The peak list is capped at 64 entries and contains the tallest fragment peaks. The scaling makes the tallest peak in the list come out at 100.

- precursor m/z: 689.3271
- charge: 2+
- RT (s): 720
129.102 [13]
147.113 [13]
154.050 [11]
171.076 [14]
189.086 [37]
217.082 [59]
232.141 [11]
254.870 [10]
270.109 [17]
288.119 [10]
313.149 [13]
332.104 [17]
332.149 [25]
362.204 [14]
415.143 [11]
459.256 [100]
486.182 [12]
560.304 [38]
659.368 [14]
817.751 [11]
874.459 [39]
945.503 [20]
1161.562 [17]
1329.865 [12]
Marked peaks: {"y1+": 147.113, "y3+": 362.204, "y4+": 459.256, "y5+": 560.304, "y6+": 659.368, "y8+": 874.459, "y9+": 945.503, "y11+": 1161.562, "b2+": 217.082, "b3+": 332.104, "y1-H2O+": 129.102, "b4-H2O+": 415.143, "b5-H2O+": 486.182, "a2+": 189.086, "internal DTA-H2O": 270.109, "internal DTA": 288.119, "internal PSQ": 313.149}
Leading candidate: SEDTASQVTPSQK, probability 99%
Modifications: none
Chemical formula: C55H92N16O25
Mass error: -1.7 ppm
Share of listed intensity explained: 82%
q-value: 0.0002

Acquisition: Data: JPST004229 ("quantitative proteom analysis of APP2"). Species of origin: Arabidopsis thaliana. The digestion used trypsin. How were the spectra acquired? On Orbitrap Exploris 480, using HCD.